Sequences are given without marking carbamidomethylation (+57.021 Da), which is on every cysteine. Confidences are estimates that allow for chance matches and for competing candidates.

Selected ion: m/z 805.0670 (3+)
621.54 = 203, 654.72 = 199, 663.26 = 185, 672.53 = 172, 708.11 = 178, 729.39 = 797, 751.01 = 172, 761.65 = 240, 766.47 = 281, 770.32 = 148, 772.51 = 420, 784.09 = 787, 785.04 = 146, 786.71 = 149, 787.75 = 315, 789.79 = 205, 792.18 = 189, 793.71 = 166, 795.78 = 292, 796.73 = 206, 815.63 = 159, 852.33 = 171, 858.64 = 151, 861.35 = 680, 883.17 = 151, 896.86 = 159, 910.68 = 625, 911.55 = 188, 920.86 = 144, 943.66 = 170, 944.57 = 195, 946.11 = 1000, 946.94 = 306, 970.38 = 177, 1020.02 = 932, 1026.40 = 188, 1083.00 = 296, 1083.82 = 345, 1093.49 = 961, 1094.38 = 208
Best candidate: VEM[Oxidation]FAVEDHILGIQGHPEFTK
ID confidence: 99%
Other possibilities: none found
Mods: oxidation on M3
Formula: C109H165N27O33S
Bonds covered: 8 of 20
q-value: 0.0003
Neutral mass: 2412.179 Da
Stretches of unproven order: V1-E2, E7-I13, Q14-H16, P17-F19, T20-K21
Peak assignments:
* 729.39 = y19^3+
* 861.35 = y15^2+
* 896.86 = b16^2+
* 910.68 = y16^2+
* 943.66 = y8
* 946.11 = y17^2+
* 1020.02 = y18^2+
* 1083.82 = b19^2+
* 1093.49 = y19^2+

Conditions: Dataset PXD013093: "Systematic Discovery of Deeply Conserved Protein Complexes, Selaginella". Sampled organism(s): Selaginella moellendorffii. Experimental condition: run type: fraction series; material: green tissue; extract: native protein extract, size exclusion chromatography; fraction: SEC fraction 30. Proteolytic enzyme: trypsin. Spectra were acquired on Orbitrap Fusion Lumos. Fragment m/z values are accurate only to about 0.5.